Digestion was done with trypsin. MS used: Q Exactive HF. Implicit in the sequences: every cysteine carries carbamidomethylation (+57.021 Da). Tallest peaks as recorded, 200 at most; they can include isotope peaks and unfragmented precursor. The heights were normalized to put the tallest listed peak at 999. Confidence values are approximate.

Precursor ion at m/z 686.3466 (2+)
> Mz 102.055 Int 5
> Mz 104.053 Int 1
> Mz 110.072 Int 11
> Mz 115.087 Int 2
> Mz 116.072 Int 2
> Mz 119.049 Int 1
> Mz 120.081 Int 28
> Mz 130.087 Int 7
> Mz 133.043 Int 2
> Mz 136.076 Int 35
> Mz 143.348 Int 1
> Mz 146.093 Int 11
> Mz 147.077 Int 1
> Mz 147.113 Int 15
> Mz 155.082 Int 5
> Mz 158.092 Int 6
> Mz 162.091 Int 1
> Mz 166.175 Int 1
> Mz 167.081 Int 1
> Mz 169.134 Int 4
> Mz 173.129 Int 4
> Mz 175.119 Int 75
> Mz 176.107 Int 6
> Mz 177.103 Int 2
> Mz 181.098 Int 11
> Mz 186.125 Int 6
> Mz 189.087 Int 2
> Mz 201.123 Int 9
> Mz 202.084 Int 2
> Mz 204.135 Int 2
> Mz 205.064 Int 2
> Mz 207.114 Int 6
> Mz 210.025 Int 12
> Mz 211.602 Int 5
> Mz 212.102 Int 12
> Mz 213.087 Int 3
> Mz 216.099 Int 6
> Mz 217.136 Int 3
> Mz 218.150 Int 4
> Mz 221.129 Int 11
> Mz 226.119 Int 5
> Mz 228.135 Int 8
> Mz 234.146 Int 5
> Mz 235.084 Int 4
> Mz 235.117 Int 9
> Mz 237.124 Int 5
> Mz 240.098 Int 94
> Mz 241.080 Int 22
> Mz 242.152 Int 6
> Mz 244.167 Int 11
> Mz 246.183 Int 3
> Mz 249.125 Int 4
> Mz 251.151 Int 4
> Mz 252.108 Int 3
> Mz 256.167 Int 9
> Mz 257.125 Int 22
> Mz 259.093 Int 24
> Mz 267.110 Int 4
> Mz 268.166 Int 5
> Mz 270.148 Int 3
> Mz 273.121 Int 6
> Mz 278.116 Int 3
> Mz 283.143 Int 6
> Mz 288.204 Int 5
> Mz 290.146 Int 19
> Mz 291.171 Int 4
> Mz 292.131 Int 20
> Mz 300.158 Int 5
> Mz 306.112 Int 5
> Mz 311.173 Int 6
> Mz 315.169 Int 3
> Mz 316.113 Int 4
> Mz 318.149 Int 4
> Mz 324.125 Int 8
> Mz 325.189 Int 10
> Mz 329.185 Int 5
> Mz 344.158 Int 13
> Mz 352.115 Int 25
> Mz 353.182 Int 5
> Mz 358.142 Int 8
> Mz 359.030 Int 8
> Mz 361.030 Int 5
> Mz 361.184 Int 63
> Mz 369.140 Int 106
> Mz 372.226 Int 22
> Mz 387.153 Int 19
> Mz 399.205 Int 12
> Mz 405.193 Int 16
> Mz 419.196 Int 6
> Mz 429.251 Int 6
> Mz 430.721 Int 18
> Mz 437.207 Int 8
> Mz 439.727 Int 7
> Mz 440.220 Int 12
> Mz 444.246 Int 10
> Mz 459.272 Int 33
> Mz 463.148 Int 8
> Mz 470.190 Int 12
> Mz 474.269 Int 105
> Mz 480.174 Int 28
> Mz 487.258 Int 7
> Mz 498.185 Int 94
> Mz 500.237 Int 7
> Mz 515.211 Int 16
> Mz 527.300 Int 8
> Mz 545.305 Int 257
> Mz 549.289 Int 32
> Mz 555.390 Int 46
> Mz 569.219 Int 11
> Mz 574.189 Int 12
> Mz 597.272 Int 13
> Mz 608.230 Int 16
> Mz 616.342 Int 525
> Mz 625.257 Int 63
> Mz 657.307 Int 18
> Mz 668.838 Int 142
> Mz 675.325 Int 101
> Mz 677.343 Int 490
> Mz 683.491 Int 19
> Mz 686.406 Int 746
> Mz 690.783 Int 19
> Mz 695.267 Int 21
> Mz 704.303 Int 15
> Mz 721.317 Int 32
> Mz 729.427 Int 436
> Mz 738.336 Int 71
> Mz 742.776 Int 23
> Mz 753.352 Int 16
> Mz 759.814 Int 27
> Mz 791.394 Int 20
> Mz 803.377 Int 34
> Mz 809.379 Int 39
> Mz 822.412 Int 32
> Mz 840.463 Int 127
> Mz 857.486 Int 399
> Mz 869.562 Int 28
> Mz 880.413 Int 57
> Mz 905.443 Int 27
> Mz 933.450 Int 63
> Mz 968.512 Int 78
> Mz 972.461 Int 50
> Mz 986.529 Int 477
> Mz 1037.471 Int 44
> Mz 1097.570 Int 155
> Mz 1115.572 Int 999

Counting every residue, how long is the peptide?
The peptide has 12 residues.

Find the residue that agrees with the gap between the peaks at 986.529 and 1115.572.
Observed difference: 129.043. Matching residue: glutamate (E). Residue mass: 129.043.

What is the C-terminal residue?
Arginine, i.e. R.

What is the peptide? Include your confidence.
{"QQEEQLAALADR": "high"}

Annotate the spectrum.
m/z 102.055: immonium E
m/z 158.092: y1-NH3
m/z 175.119: y1
m/z 240.098: b2-NH3
m/z 242.152: QL internal
m/z 256.167: LAA internal
m/z 257.125: b2
m/z 259.093: EE internal
m/z 273.121: y2-NH3
m/z 290.146: y2
m/z 300.158: LAD internal
m/z 344.158: y3-NH3
m/z 361.184: y3
m/z 369.140: b3-NH3
m/z 387.153: QEE internal
m/z 429.251: y8++
m/z 474.269: y4
m/z 498.185: b4-NH3
m/z 500.237: EEQL internal
m/z 515.211: b4
m/z 527.300: y5-H2O
m/z 545.305: y5
m/z 549.289: y10-H2O++
m/z 616.342: y6
m/z 625.257: b5-H2O
m/z 677.343: prec-H2O++
m/z 729.427: y7
m/z 738.336: b6-H2O
m/z 809.379: b7-H2O
m/z 840.463: y8-NH3
m/z 857.486: y8
m/z 880.413: b8-H2O
m/z 968.512: y9-H2O
m/z 986.529: y9
m/z 1097.570: y10-H2O
m/z 1115.572: y10

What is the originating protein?
Uncharacterized protein (PPAR00522_LOCUS16122, A0A7S0VBU3, Polytomella parva), residues 48 to 59.